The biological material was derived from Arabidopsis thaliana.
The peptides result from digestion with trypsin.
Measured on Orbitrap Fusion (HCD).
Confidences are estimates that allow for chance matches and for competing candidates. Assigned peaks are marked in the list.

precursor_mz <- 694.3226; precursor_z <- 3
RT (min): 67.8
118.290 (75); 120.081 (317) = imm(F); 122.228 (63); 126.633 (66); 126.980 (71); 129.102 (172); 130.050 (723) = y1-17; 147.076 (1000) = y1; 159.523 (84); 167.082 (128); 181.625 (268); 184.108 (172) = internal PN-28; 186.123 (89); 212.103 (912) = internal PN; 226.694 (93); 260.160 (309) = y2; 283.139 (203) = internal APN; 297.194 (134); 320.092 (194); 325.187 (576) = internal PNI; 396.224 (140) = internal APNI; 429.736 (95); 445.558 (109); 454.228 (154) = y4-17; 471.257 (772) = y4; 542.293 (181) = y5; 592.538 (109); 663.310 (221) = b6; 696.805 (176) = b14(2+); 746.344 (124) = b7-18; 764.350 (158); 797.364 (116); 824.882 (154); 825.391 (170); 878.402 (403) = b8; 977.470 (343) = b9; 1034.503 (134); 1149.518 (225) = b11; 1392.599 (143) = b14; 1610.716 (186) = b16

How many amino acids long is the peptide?
20 residues in total.

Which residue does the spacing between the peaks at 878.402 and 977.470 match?
The gap comes to 99.068. The residue that fits is valine (V), residue mass 99.068.

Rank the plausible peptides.
KYGQDATNVGDEGGFAPNIQ
Estimated confidence: 99%

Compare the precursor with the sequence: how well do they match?
The calculated value is m/z 694.3239, and the resulting error is -1.8 ppm.

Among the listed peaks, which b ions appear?
b6, b8, b9, b11, b14 and b16.

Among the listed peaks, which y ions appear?
y1, y2, y4 and y5.